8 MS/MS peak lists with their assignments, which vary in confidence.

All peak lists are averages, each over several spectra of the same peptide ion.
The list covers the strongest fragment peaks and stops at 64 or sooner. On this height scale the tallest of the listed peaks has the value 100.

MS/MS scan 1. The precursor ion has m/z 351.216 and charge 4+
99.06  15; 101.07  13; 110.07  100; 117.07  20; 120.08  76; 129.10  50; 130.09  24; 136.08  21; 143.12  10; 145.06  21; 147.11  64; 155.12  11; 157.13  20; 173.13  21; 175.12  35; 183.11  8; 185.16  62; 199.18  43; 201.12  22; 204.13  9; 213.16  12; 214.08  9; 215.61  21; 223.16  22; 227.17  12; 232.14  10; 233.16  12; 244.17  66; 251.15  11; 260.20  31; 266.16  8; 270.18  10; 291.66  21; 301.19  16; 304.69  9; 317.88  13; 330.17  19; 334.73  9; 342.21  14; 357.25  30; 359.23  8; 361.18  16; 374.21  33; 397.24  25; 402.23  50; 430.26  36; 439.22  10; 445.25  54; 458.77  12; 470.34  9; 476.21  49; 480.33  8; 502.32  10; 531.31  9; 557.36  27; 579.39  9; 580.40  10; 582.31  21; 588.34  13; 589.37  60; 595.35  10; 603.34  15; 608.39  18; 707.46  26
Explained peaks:
- immonium H, 110.07
- a2, 185.16
- y4, 445.25
- y11+++, 430.26
- y1, 175.12
- y3, 374.21
- y10+++, 397.24
- y5++, 291.66
- y5, 582.31
- immonium Q, 101.07
- b2, 213.16
- b4-NH3++, 233.16
- y10++, 595.35
- b5, 579.39
- int. IRPL, 480.33
Candidates: {"IVIRPLQHAAQR": "high"}
Calculated mass: 1400.8365 Da

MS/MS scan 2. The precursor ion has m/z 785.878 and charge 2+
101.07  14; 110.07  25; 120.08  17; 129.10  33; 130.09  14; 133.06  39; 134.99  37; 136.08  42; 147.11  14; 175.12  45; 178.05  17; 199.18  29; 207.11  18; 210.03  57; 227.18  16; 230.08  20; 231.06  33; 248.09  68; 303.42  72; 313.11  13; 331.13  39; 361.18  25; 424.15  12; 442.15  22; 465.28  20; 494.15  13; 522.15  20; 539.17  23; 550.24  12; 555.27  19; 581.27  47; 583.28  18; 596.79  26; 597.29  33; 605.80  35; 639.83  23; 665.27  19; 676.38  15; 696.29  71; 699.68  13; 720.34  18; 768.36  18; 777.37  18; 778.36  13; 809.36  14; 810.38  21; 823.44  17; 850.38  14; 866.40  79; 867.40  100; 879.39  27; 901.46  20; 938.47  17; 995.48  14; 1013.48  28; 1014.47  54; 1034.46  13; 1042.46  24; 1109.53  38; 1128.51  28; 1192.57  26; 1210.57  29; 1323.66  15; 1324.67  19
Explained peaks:
- y2, 248.09
- y1, 133.06
- b10, 1109.53
- b11++, 605.80
- b11-H2O++ M+1, 597.29
- y2-NH3, 231.06
- a2, 199.18
- b11, 1210.57
- b11-H2O++, 596.79
- b11-H2O, 1192.57
- immonium H, 110.07
- y2-H2O, 230.08
- b4, 465.28
- b12 M+1, 1324.67
- b10++, 555.27
- y13-H2O++, 720.34
- parent-NH3++, 777.37
- b7, 823.44
- b8, 938.47
- immonium F, 120.08
- b2, 227.18
- b6, 676.38
- b12, 1323.66
- b9, 995.48
Candidates: {"IITHPNFN[+0.9840]GNTLDN": "high"}
Calculated mass: 1569.7423 Da

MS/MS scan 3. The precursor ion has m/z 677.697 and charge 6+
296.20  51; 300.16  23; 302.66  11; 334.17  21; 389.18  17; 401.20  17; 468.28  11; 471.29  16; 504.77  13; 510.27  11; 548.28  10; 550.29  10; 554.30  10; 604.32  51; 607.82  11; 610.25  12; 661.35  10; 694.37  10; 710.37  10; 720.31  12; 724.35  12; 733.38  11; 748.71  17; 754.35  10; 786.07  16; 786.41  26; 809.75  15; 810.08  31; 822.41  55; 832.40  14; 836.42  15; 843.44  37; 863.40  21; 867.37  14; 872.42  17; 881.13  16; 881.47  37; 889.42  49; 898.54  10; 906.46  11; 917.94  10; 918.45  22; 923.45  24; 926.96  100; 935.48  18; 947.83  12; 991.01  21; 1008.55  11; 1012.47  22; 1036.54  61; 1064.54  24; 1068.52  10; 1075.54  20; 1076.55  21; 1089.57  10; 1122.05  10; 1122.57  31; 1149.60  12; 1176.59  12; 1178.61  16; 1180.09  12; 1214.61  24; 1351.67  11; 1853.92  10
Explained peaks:
- y16++, 926.96
- b10, 1036.54
- b3-H2O, 296.20
- y22+++, 843.44
- y23+++ M+1, 881.47
- y21+++ M+1, 810.08
- y20+++ M+1, 786.41
- y18++, 1064.54
- y11, 1214.61
- int. ALD, 300.16
- y16-NH3++, 918.45
- y17++, 991.01
- int. PYQ, 389.18
- int. TALD, 401.20
- y23+++, 881.13
- y20++, 1178.61
- y5, 471.29
- y20+++, 786.07
- y21+++, 809.75
- y25+++, 947.83
- b11, 1149.60
- y12, 1351.67
- b10-NH3++, 510.27
- y11++, 607.82
- a10, 1008.55
- y10++, 550.29
- y16-H2O++, 917.94
- int. PYQLHD, 754.35
- y19++, 1122.05
Candidates: {"ITVLVGHDSNIASLLTALDFKPYQLHDQNERTPIGGK": "fairly high"}
Calculated mass: 4060.1382 Da

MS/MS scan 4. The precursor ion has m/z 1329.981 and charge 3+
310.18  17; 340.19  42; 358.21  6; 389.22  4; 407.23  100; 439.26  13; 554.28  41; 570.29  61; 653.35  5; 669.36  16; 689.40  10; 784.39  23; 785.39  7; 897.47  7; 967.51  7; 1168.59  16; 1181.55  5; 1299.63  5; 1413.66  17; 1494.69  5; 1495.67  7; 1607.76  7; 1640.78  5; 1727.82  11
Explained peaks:
- y3, 407.23
- y4, 570.29
- int. PIE, 340.19
- int. PIEVD, 554.28
- y6, 784.39
- y12, 1413.66
- y2, 310.18
- y10, 1168.59
- y5, 669.36
- int. PIEV, 439.26
- y15, 1727.82
- b6, 689.40
- y6 M+1, 785.39
- y7, 897.47
- b14, 1495.67
- int. PIF, 358.21
- b10, 1181.55
- y14, 1640.78
- y11, 1299.63
- int. PIEVDV, 653.35
- y3-H2O, 389.22
Candidates: {"IAPIFFN[+0.9840]TM[+15.9949]EDAGALPIEVDVSNLNMGDVIDVYPYK": "medium", "IAPIFFNTM[+15.9949]EDAGALPIEVDVSN[+0.9840]LNMGDVIDVYPYK": "very low"}
These differ only in where the modification sits.

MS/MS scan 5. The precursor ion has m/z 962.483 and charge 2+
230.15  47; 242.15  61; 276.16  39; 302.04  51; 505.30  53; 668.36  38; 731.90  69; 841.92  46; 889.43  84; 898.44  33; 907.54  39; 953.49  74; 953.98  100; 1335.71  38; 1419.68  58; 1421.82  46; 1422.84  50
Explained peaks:
- parent-NH3++, 953.98
- b15++, 889.43
- parent-H2O++, 953.49
- b2, 242.15
- b12, 1419.68
- y4, 505.30
- int. TK, 230.15
- y14++, 841.92
- y2, 276.16
- y7, 907.54
- y11++, 668.36
- y11, 1335.71
Candidates: {"IQTMDNQADRFVTKEK": "fairly high"}
Calculated mass: 1922.9520 Da

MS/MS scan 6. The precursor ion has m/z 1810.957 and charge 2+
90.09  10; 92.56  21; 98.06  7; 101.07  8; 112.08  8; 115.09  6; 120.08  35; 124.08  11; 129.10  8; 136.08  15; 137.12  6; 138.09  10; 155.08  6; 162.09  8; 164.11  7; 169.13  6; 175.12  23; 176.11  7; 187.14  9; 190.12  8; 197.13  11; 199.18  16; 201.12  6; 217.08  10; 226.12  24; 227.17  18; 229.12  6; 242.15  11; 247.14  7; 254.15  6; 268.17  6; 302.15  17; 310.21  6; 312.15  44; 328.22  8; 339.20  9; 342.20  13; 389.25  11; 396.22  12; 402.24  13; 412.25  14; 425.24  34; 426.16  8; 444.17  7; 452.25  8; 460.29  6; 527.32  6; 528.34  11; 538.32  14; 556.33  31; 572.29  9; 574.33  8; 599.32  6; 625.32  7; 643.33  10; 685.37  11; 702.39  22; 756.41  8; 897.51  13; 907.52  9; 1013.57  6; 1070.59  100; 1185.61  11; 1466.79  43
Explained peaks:
- y10, 1070.59
- y14, 1466.79
- immonium F, 120.08
- b4-H2O, 425.24
- b5, 556.33
- y1, 175.12
- y6, 702.39
- b2, 227.17
- a2, 199.18
- b5-H2O, 538.32
- b3, 342.20
- int. IQ, 242.15
- y3, 389.25
- a5, 528.34
- y11, 1185.61
- int. DT, 217.08
- immonium Q, 101.07
- y5, 574.33
- int. TLI, 328.22
- int. GP, 155.08
- y9, 1013.57
- y4, 460.29
- int. GIP, 268.17
- int. ID, 229.12
- int. ID-CO, 201.12
- int. TLI-H2O, 310.21
Candidates: {"IIDTLIEAGADALELGIPFSDPLADGPTIQNATLR": "fairly high"}
Calculated mass: 3619.8985 Da

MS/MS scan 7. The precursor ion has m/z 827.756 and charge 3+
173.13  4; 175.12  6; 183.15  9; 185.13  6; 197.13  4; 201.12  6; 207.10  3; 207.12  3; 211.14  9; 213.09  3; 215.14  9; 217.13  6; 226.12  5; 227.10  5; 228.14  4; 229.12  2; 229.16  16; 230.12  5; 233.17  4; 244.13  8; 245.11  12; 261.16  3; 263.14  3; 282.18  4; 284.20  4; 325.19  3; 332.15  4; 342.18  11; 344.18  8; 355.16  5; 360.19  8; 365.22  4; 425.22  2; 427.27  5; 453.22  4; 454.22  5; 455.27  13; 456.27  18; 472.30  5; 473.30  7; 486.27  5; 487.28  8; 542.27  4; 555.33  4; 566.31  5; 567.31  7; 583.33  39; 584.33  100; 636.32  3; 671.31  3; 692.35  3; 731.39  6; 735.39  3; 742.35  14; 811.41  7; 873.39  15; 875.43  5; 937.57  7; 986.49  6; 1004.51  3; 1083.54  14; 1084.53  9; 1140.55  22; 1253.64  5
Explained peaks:
- y10, 1140.55
- y7, 873.39
- y9, 1083.54
- y6, 742.35
- int. PLM, 342.18
- y9 M+1, 1084.53
- y1, 175.12
- y8, 986.49
- b2, 185.13
- y11, 1253.64
- y9++, 542.27
- b3, 284.20
- y5, 671.31
Candidates: {"IAVTPTFTSYFIGPLMADFYAR": "medium", "IAVTPTFTSYFIGPLMAN[+0.9840]FYAR": "very low"}

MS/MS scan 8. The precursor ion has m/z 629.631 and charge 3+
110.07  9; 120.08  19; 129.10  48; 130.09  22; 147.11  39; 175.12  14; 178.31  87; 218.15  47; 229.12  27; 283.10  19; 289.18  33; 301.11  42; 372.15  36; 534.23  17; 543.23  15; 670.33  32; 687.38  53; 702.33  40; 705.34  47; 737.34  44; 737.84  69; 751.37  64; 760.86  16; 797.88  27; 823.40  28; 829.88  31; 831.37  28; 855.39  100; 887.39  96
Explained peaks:
- y16-CH4SO++, 855.39
- y16++, 887.39
- y13++ M+1, 737.84
- y7, 751.37
- y7-CH4SO, 687.38
- y1-H2O, 129.10
- y13-CH4SO++, 705.34
- y2, 218.15
- y13++, 737.34
- int. N[+0.9840]GQ, 301.11
- y1, 147.11
- int. N[+0.9840]GQA, 372.15
- y3, 289.18
- y15++, 829.88
- b2, 229.12
- y15-CH4SO++, 797.88
- y1-NH3, 130.09
- immonium F, 120.08
- int. PM[+15.9949]FAA, 534.23
Candidates: {"IN[+0.9840]GQAFDM[+15.9949]NKPM[+15.9949]FAAAK": "fairly high"}
Calculated mass: 1885.8703 Da

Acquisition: Source species: Escherichia coli. These are HCD spectra.